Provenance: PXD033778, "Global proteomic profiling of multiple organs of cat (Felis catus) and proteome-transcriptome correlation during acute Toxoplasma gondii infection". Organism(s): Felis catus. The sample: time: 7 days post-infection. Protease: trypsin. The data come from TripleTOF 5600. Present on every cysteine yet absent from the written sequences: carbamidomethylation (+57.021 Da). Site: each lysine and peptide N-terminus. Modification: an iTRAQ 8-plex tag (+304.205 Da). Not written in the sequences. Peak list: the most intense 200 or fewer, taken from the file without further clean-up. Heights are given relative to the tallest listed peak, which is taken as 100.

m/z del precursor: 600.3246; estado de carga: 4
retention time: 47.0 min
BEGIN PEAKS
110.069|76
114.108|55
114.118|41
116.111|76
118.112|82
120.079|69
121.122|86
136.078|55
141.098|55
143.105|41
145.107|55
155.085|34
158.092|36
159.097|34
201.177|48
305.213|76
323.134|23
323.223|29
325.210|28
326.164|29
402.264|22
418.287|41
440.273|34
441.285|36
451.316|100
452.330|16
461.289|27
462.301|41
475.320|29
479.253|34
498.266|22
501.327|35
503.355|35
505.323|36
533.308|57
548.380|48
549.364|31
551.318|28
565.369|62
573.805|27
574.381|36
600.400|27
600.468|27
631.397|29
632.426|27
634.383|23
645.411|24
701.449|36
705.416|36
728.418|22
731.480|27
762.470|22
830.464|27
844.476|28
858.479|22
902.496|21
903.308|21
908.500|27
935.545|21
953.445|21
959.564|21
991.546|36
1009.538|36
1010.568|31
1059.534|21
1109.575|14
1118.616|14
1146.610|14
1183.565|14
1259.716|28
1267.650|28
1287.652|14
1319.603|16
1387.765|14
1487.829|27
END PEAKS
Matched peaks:
immonium H: 110.069
reporter ion: 114.108
reporter ion: 114.118
reporter ion: 116.111
reporter ion: 118.112
reporter ion: 121.122
whole tag: 305.213
y(1): 451.316
a(2): 505.323
y(2): 565.369
b(7)^2+: 573.805
b(5): 908.500
b(6)-18: 991.546
b(6): 1009.538
a(7): 1118.616
b(7): 1146.610
b(8): 1259.716
b(10): 1487.829
Hits: {"LDIDFTHLIDSCVNK": "confident, 99%"}
Mods: only the fixed ones
Elemental formula: C92[13C]14H172N26[15N]2O32S
Precursor mass error: -5.4 ppm
Intensity explained: 34%
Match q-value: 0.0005
Taxon: Felis catus
Order not fixed by the main ion series: L1-F5, I9-D10, S11-V13